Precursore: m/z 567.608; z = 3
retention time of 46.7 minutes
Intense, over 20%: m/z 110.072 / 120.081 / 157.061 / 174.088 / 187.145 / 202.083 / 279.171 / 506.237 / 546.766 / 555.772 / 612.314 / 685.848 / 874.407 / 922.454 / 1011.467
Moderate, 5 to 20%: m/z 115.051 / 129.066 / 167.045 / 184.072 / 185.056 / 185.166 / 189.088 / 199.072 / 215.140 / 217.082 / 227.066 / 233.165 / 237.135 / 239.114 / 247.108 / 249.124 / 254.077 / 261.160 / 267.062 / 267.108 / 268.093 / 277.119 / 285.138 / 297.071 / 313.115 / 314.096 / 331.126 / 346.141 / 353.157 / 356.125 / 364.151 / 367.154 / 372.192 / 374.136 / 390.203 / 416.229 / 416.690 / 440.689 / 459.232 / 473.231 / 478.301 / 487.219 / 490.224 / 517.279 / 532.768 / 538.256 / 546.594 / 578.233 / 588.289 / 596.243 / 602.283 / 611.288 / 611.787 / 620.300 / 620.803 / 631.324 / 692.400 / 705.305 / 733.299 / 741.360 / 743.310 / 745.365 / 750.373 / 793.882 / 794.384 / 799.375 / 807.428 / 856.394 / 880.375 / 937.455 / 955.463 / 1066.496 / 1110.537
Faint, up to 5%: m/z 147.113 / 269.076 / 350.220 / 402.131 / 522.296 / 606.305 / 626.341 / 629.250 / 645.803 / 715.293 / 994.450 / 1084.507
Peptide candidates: {"NSEFLVHENNTHFL": "secure"}
Formula: C76H109N21O24 | Monoisotopic mass: 1699.7954 Da | Organism: Homo sapiens | Stretches of unproven order: F13-L14
Peak assignments: 279.171 = y2; 416.229 = y3; 517.279 = y4; 631.324 = y5; 745.365 = y6; 874.407 = y7; 1011.467 = y8; 506.237 = y8++; 1110.537 = y9; 555.772 = y9++; 612.314 = y10++; 685.848 = y11++; 750.373 = y12++; 793.882 = y13++; 202.083 = b2; 331.126 = b3; 261.160 = y2-H2O; 856.394 = y7-H2O; 546.766 = y9-H2O++; 741.360 = y12-H2O++; 184.072 = b2-H2O; 185.056 = b2-NH3; 313.115 = b3-H2O; 314.096 = b3-NH3; 174.088 = a2; 189.088 = internal SE-CO; 199.072 = internal SE-H2O; 217.082 = internal SE; 237.135 = internal VH; 239.114 = internal TH; 249.124 = internal EF-CO; 267.108 = internal HE; 277.119 = internal EF; 285.138 = internal HF; 346.141 = internal SEF-H2O; 350.220 = internal LVH; 353.157 = internal NTH; 364.151 = internal SEF; 372.192 = internal EFL-H2O; 390.203 = internal EFL; 110.072 = imm. H; 120.081 = imm. F; 794.384 = y13++ isotope

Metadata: Sample from Homo sapiens. Note that fragmentation was by HCD.